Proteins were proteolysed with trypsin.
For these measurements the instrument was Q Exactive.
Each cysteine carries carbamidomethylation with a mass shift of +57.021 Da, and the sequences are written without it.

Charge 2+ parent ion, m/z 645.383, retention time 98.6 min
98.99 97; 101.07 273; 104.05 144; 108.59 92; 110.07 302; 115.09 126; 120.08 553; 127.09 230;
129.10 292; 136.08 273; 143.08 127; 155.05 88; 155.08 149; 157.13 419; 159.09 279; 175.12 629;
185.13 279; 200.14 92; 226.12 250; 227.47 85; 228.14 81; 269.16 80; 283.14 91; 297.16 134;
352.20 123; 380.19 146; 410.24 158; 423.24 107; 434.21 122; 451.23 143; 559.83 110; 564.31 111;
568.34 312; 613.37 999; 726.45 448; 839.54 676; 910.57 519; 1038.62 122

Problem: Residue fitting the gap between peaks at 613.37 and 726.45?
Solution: The distance between the peaks is 113.08, which fits the residue mass of leucine or isoleucine (L/I), 113.08.

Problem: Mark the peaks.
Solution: 175.12 [y1] | 613.37 [y5] | 726.45 [y6] | 839.54 [y7] | 910.57 [y8] | 1038.62 [y9] | 568.34 [y10(2+)] | 155.08 [b2] | 380.19 [b4] | 451.23 [b5] | 564.31 [b6] | 559.83 [y10-17(2+)] | 434.21 [b5-17] | 127.09 [a2] | 352.20 [a4] | 423.24 [a5] | 157.13 [int AL-28] | 185.13 [int AL] | 226.12 [int PQ] | 283.14 [int GPQ] | 297.16 [int PQA] | 410.24 [int PQAL] | 101.07 [immonium Q]

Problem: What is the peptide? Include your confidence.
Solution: PGPQALLPILDR
Confidence in the match: very high
Other contenders: none

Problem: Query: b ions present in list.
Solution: b2, b4, b5 and b6.

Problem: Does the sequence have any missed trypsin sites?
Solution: Missed cleavages: none.

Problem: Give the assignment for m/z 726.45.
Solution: Peak m/z 726.45 -> y6: the last 6 residues (LPILDR), charge 1+.

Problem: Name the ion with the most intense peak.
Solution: Assignment for m/z 613.37: y5, i.e. the last 5 residues (PILDR), charge 1+.